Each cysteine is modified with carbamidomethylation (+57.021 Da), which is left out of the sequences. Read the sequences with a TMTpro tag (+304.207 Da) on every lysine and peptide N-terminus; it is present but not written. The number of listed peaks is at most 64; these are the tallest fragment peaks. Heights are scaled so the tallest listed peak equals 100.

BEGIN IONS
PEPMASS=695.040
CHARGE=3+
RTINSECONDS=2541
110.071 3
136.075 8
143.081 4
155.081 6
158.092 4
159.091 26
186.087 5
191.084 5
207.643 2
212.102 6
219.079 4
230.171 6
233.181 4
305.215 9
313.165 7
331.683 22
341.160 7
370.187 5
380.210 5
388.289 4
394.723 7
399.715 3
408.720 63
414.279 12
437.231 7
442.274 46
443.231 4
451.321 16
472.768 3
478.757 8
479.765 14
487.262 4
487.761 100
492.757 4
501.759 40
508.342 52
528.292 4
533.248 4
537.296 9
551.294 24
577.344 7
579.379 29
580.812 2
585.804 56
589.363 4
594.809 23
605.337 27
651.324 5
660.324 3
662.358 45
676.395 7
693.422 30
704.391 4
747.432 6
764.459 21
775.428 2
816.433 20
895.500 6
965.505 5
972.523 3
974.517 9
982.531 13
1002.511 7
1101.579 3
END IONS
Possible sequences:
1. HYGPGWVSMANAGK | very strong, 99%
Modifications: only the fixed ones
Chemical formula: C82[13C]14H145N21[15N]4O24S
Share of listed intensity explained: 76%
Bonds covered: 13 of 13
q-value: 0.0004
Protein match: Peptidyl-prolyl cis-trans isomerase B (PPIB, P23284)
Taxon: Homo sapiens
Peaks accounted for:
451.321	y1
508.342	y2
579.379	y3
693.422	y4
764.459	y5
895.500	y6
982.531	y7
442.274	b1
605.337	b2
662.358	b3
331.683	b3²⁺
380.210	b4²⁺
816.433	b5
408.720	b5²⁺
1002.511	b6
501.759	b6²⁺
1101.579	b7
551.294	b7²⁺
594.809	b8²⁺
660.324	b9²⁺
676.395	y4-NH3
747.432	y5-NH3
965.505	y7-NH3
399.715	b5-H2O²⁺
492.757	b6-H2O²⁺
585.804	b8-H2O²⁺
651.324	b9-H2O²⁺
414.279	a1
577.344	a2
974.517	a6
155.081	int. GP
158.092	int. AN-CO
186.087	int. AN
191.084	int. SM-CO
212.102	int. GPG
219.079	int. SM
341.160	int. PGW
110.071	immonium H
136.075	immonium Y
159.091	immonium W
305.215	whole tag

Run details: Organism of origin: Homo sapiens. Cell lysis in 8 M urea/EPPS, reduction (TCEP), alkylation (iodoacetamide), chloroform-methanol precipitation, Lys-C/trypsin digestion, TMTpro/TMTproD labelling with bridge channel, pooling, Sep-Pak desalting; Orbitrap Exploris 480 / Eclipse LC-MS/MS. The sample: material: cells. Proteolysis was carried out with trypsin. The fragments were produced by HCD.